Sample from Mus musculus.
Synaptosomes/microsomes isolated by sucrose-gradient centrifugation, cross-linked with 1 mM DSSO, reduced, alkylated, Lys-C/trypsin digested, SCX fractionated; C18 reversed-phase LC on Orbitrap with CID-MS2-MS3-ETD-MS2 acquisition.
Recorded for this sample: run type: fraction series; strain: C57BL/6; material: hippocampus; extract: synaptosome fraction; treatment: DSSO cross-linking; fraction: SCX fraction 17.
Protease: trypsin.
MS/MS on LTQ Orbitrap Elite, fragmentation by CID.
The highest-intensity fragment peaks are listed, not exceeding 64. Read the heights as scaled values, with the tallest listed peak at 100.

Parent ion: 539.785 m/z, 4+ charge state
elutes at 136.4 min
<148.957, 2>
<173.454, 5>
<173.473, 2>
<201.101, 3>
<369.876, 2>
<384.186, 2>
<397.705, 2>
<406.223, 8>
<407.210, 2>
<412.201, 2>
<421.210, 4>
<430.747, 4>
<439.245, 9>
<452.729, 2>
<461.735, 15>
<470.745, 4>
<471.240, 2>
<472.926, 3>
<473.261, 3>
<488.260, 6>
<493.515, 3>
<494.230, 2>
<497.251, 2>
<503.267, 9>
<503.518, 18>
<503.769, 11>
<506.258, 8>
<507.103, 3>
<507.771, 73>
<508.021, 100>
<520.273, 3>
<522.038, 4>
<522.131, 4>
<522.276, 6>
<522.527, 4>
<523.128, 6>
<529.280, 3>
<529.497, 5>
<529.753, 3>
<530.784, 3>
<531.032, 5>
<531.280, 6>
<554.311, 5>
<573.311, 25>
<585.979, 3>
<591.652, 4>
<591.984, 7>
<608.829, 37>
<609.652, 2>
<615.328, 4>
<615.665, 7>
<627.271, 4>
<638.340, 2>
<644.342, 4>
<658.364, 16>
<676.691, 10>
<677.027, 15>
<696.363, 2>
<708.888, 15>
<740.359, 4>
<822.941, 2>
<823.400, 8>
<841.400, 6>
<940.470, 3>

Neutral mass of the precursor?
The m/z less the proton mass (1.00728), all multiplied by 4, is 2155.111 Da.

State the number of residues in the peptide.
The peptide has 21 residues.

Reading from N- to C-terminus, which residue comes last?
Residue: arginine (R).

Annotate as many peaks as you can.
* 520.273 = y4+
* 430.747 = y7++
* 488.260 = y8++
* 573.311 = y10++
* 608.829 = y11++
* 406.223 = y11+++
* 658.364 = y12++
* 439.245 = y12+++
* 708.888 = y13++
* 472.926 = y13+++
* 822.941 = y15++
* 591.652 = y16+++
* 615.328 = y17+++
* 644.342 = y18+++
* 676.691 = y19+++
* 507.771 = y19++++
* 384.186 = b5+
* 627.271 = b7+
* 740.359 = b8+
* 841.400 = b9+
* 940.470 = b10+
* 529.280 = y9-NH3++
* 494.230 = b6-H2O+
* 823.400 = b9-H2O+
* 473.261 = y13+++ iso1
* 508.021 = y19++++ iso1
* 591.984 = y16+++ iso1
* 615.665 = y17+++ iso1
* 677.027 = y19+++ iso1

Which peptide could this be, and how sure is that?
AGPSAQDLTVAAVDLLNHHAR, probability 99%